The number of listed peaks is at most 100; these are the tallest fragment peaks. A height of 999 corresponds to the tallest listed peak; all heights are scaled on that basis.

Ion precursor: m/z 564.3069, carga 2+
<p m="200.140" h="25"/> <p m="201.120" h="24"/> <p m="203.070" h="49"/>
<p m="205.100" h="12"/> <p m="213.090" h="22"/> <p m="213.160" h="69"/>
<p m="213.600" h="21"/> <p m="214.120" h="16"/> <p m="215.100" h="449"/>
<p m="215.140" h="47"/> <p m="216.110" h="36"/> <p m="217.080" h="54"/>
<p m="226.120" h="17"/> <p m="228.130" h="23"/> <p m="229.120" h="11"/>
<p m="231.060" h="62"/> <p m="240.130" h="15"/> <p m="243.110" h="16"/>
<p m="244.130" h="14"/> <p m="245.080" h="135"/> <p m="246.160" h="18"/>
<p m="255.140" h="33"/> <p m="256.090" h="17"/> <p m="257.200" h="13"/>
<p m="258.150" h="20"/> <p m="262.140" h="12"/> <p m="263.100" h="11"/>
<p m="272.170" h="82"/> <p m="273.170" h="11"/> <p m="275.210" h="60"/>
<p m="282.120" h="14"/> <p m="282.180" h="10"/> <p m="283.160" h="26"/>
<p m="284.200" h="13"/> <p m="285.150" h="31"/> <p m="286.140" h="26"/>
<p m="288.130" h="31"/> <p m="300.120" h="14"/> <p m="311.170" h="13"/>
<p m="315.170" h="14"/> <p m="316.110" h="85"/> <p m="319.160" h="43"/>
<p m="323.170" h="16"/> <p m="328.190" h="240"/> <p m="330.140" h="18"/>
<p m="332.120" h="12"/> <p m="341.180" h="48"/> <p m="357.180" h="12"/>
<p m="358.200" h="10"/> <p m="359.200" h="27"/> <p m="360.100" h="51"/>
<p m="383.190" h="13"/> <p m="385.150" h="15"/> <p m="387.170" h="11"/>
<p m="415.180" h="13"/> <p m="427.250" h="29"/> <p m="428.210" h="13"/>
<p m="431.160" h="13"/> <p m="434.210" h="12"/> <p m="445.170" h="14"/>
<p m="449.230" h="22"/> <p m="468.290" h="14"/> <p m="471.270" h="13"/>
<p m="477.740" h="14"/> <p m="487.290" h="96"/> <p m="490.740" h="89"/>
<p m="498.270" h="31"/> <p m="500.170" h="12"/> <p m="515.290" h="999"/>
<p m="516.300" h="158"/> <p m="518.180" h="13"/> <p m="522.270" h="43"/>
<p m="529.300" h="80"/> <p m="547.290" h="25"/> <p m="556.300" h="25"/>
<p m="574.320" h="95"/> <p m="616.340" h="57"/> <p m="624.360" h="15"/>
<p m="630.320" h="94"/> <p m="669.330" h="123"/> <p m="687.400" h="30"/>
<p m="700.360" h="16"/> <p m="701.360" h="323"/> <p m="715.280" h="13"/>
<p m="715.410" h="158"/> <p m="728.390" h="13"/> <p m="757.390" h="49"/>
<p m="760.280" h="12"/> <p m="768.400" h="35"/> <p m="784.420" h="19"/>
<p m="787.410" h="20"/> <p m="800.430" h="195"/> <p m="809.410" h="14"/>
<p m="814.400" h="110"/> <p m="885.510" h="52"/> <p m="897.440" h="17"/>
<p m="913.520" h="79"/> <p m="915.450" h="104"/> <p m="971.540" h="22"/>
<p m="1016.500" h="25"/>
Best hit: DVLVADPATAR (near certain)
Precursor mass error: +0.9 ppm
Bond coverage: 6 of 10
From protein: Glucosidase II alpha subunit (Ganab, D3ZAN3)
Observed mass: 1126.599 Da
Order not fixed by the main ion series: D1-V2, P7-T9, A10-R11
Labelled peaks: 515.290 y5 | 215.100 b2 | 701.360 y7 | 328.190 b3 | 800.430 y8 | 630.320 y6 | 913.520 y9 | 213.160 internal VL | 341.180 internal PATA | 498.270 y5-NH3 | 427.250 b4 | 286.140 internal VAD | 258.150 y5^2 | 246.160 y2 | 226.120 internal ATA-H2O | 244.130 internal ATA | 383.190 internal VADP

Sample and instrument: Species: Rattus norvegicus. The peptides come from proteins digested with trypsin. Analysis was carried out on Q Exactive HF-X.